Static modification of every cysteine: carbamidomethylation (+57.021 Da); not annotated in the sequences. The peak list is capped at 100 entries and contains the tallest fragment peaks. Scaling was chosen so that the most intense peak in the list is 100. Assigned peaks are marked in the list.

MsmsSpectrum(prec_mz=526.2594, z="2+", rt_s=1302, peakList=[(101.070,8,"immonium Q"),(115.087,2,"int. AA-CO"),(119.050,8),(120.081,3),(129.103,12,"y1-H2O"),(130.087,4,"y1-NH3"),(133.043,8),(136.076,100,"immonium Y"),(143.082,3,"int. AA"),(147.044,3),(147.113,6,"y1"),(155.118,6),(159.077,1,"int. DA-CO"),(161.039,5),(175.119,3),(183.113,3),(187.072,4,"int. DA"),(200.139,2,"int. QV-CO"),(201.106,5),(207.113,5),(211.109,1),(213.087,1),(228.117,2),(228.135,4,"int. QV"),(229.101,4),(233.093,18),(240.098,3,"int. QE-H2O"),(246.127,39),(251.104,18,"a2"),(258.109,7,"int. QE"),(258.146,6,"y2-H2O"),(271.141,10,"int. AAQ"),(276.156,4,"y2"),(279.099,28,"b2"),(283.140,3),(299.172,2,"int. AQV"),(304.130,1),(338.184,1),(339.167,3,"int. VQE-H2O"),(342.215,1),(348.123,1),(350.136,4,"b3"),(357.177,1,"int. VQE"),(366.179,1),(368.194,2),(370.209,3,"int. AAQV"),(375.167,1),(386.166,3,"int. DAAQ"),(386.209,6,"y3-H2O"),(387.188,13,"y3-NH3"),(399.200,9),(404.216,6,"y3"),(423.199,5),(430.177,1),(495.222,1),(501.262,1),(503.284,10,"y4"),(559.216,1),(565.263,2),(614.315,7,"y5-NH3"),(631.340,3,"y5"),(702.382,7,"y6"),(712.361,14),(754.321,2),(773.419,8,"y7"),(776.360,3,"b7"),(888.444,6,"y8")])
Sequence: YDAAQVQEK [99%]
Mods: none
Precursor error: +5.8 ppm
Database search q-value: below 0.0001

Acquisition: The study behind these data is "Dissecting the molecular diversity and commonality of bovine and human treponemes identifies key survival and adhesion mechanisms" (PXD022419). Cell pellets lysed in SDS/DTT with heating and sonication, FASP digestion with trypsin, desalted; nanoLC on a 50 cm C18 column with a 90 min gradient; Q Exactive data-dependent top-10 HCD. Proteolysis was carried out with trypsin. For these measurements the instrument was Q Exactive.